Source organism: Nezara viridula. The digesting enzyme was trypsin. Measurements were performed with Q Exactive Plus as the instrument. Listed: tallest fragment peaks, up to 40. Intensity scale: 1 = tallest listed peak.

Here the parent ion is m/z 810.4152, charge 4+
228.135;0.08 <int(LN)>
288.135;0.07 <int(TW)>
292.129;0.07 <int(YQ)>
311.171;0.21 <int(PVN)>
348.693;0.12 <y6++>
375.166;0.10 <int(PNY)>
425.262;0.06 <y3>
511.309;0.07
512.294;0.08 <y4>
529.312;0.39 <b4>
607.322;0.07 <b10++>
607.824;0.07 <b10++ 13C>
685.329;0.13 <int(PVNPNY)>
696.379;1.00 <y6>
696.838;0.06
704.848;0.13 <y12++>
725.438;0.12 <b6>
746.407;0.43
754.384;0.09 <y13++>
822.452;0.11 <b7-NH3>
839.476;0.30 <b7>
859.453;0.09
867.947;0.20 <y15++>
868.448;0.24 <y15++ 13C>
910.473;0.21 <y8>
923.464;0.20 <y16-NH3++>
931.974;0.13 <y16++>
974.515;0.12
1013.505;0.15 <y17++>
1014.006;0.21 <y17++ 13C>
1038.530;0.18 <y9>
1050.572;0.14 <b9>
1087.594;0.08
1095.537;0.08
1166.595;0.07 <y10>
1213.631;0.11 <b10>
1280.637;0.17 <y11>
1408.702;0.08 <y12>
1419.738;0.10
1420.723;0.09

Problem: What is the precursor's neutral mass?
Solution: Computed: 3237.632 Da. Method: (m/z − 1.00728) × 4.

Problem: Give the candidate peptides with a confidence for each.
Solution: {"KTWLPVNPNYYQLNVQNQQVDPSSHLR": "99%"}

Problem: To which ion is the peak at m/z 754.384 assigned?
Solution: m/z 754.384 represents y13++, namely the last 13 residues (VQNQQVDPSSHLR), charge 2+.